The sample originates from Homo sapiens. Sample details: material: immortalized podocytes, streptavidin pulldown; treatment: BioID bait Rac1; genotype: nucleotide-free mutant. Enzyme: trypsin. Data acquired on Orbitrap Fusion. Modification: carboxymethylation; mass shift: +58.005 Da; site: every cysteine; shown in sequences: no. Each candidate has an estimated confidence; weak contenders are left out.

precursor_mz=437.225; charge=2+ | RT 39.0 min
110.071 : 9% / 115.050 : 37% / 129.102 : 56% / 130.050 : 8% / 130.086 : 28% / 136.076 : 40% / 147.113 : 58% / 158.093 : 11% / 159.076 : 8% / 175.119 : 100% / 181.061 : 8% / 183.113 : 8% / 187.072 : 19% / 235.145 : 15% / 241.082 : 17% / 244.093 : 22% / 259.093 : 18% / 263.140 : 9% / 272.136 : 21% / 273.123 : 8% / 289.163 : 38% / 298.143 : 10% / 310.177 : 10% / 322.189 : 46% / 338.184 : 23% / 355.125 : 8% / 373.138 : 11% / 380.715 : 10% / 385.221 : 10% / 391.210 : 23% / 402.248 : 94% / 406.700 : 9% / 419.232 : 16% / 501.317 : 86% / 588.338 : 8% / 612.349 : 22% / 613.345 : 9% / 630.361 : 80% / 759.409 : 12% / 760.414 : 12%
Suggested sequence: GGEEVLNR
Confidence: very high, 99%
Modifications: none
Elemental formula: C35H60N12O14
Backbone bonds with an ion: 6 of 7
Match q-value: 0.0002
Neutral mass: 872.435 Da
Residues whose order the peaks leave open: none
What each peak is:
y1 +R	175.119
y2 +N	289.163
y3 +L	402.248
y4 +V	501.317
y5 +E	630.361
y6 +E	759.409
b2 +GG	115.050
b3 +E	244.093
b4 +E	373.138
y1-NH3	158.093
y2-NH3	272.136
y3-NH3	385.221
y5-H2O	612.349
b4-H2O	355.125
int(GE-CO)	159.076
int(GE)	187.072
int(EE-H2O)	241.082
int(EE)	259.093